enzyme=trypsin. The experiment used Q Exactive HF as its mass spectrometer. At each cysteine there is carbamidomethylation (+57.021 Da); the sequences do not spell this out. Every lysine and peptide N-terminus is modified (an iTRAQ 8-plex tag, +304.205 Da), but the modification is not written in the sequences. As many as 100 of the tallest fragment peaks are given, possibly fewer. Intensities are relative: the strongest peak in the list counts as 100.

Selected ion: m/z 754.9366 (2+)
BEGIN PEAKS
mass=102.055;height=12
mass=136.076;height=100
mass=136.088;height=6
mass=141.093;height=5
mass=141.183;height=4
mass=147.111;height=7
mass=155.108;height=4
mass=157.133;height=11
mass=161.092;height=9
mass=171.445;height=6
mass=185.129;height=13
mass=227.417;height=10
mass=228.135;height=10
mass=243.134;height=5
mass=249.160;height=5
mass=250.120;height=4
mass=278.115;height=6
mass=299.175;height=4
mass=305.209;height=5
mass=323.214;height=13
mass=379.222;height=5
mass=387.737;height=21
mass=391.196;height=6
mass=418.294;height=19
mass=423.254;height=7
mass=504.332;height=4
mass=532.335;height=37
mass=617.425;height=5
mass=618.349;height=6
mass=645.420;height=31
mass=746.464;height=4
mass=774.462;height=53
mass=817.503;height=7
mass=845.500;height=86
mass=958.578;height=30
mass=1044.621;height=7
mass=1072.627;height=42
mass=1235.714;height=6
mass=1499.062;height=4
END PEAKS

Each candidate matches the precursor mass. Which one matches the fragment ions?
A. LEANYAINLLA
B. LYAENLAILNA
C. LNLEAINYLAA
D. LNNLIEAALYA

LNLEAINYLAA, option C. For the b and y ions, the match counts are 1 for A, 1 for B, 8 for C and 3 for D.

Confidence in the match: 99%
Fragment annotation: [(161.092, "y2"), (418.294, "b1"), (532.335, "b2"), (645.420, "b3"), (774.462, "b4"), (845.500, "b5"), (958.578, "b6"), (1072.627, "b7"), (617.425, "a3"), (746.464, "a4"), (817.503, "a5"), (157.133, "int AI-CO"), (185.129, "int AI"), (228.135, "int NL"), (243.134, "int LE"), (391.196, "int INY"), (102.055, "immonium E"), (136.076, "immonium Y"), (305.209, "whole tag")]